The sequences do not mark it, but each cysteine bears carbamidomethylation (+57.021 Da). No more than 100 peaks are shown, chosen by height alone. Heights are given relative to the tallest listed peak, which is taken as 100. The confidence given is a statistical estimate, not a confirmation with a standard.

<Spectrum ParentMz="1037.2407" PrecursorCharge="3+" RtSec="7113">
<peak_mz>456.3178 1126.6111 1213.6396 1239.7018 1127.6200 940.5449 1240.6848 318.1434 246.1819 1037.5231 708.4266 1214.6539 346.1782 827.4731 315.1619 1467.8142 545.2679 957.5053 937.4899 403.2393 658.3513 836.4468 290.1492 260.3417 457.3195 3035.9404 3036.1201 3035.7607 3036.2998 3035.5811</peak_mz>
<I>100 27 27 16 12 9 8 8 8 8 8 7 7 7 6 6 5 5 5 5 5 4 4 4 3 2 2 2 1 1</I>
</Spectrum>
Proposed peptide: EGKLPFTVVNGAPGYINLLDALNAWPLVK
Probability: 0.90
Close rivals: none found
Modifications: none; Elemental formula: C147H229N35O39; Explained intensity: 74%; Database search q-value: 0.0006; Protein: MGS-like domain-containing protein (SMACR_05730, A0A8S8ZBR0); Residues: 222-250; Organism: Sordaria macrospora; Stretches of unproven order: E1-K3, L4-A12, P13-L18, D20-A21, N23-W25, P26-L27, V28-K29
Marked peaks:
m/z 456.3178: y4
m/z 1126.6111: y10
m/z 1213.6396: b12
m/z 1239.7018: y11
m/z 1127.6200: y10 M+1
m/z 940.5449: y8
m/z 318.1434: internal PGY
m/z 246.1819: y2
m/z 827.4731: y7
m/z 315.1619: b3
m/z 545.2679: internal PGYIN
m/z 658.3513: internal PFTVVN
m/z 457.3195: y4 M+1

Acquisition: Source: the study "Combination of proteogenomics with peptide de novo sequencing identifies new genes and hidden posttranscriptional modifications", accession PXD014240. The sample was taken from Sordaria macrospora. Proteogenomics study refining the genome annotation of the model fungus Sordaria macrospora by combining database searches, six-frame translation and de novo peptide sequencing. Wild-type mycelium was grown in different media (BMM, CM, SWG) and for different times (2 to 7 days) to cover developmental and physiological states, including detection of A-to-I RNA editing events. Sample details: strain: R19027 (wild type); genotype: wild type; genome: PRJNA391581; material: mycelium; time: 7 days; medium: BMM liquid medium; method: trypsin digestion, pH 8. Digestion was done with trypsin.